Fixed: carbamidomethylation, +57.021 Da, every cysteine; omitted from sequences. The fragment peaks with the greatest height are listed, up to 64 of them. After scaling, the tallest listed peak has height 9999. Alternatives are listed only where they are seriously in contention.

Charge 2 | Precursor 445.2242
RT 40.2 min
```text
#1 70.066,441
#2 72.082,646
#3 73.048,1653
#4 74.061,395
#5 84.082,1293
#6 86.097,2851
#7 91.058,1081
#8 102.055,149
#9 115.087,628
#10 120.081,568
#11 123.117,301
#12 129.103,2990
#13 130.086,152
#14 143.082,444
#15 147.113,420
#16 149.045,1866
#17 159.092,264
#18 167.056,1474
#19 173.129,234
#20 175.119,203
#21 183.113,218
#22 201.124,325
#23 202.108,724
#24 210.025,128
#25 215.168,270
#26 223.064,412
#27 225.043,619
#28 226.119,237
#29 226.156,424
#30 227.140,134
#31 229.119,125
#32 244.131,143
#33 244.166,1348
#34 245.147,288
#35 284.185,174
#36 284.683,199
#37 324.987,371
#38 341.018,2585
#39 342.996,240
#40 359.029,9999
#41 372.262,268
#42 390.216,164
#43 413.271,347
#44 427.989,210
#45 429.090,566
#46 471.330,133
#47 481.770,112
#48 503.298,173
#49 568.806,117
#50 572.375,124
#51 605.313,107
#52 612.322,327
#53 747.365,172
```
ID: AAEDLGWK, high
Calculated monoisotopic mass: 888.4341 Da; Precursor mass error: -0.3 ppm; Bonds covered: 4 of 7; Observed mass: 888.434 Da; Residues whose order the peaks leave open: E3-D4, G6-W7
Peak annotations:
```text
#1 70.066,441 (?)
#2 72.082,646 (?)
#3 73.048,1653 (?)
#4 74.061,395 (?)
#5 84.082,1293 (imm K-NH3)
#6 86.097,2851 (imm L/I)
#7 91.058,1081 (?)
#8 102.055,149 (imm E)
#9 115.087,628 (a2)
#10 120.081,568 (?)
#11 123.117,301 (?)
#12 129.103,2990 (y1-H2O)
#13 130.086,152 (y1-NH3)
#14 143.082,444 (b2)
#15 147.113,420 (y1)
#16 149.045,1866 (?)
#17 159.092,264 (imm W)
#18 167.056,1474 (?)
#19 173.129,234 (?)
#20 175.119,203 (?)
#21 183.113,218 (?)
#22 201.124,325 (?)
#23 202.108,724 (?)
#24 210.025,128 (?)
#25 215.168,270 (?)
#26 223.064,412 (?)
#27 225.043,619 (?)
#28 226.119,237 (?)
#29 226.156,424 (?)
#30 227.140,134 (?)
#31 229.119,125 (?)
#32 244.131,143 (a3)
#33 244.166,1348 (?)
#34 245.147,288 (?)
#35 284.185,174 (?)
#36 284.683,199 (?)
#37 324.987,371 (?)
#38 341.018,2585 (?)
#39 342.996,240 (?)
#40 359.029,9999 (?)
#41 372.262,268 (?)
#42 390.216,164 (y3)
#43 413.271,347 (?)
#44 427.989,210 (?)
#45 429.090,566 (?)
#46 471.330,133 (?)
#47 481.770,112 (?)
#48 503.298,173 (y4)
#49 568.806,117 (?)
#50 572.375,124 (?)
#51 605.313,107 (?)
#52 612.322,327 (?)
#53 747.365,172 (y6)
```

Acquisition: Sample species: Ectocarpus siliculosus. The sample: strain: Ec32; material: histones from isolated nuclei; extract: acid-extracted histones, SDS-PAGE gel band, protease digest. Enzymatic digestion was performed using trypsin. The measurements used Q Exactive HF-X as the mass spectrometer and HCD for fragmentation.